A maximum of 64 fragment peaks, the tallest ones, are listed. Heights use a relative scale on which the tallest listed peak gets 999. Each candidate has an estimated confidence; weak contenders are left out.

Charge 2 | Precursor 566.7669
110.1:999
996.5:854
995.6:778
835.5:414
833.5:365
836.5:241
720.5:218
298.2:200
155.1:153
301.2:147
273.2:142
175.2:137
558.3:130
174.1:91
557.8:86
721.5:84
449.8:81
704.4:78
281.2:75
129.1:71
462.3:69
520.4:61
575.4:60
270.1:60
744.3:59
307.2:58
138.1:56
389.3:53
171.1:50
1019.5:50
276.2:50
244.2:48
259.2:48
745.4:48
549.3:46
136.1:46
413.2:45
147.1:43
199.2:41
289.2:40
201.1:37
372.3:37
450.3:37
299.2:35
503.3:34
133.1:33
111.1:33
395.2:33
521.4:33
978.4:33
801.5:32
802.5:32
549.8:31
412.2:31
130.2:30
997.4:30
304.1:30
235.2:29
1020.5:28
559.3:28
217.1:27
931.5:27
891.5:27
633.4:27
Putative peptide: HC(cam)DSLMLTR
Confidence: confident, 99%
Mods: carbamidomethylation on C2; Chemical formula: C45H77N15O15S2; Precursor mass error: +2.4 ppm; Share of listed intensity explained: 38%; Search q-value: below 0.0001; Precursor neutral mass: 1131.519 Da; Residues the ladder does not order: none
Interpreted peaks: 995.6 y8, 835.5 y7, 836.5 y7 iso1, 720.5 y6, 298.2 b2, 175.2 y1, 557.8 p-H2O^2, 721.5 y6 iso1, 520.4 y4, 270.1 a2, 744.3 b6, 389.3 y3, 276.2 y2, 259.2 y2-NH3, 413.2 b3, 372.3 y3-NH3, 503.3 y4-NH3, 395.2 b3-H2O, 978.4 y8-NH3, 633.4 y5

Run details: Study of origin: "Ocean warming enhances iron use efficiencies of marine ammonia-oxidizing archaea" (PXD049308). Sample source (organism): Nitrosopumilus maritimus SCM1. Protease: trypsin. The mass spectrometer was Orbitrap Fusion. The fragment scans are low resolution (about ±0.5 m/z).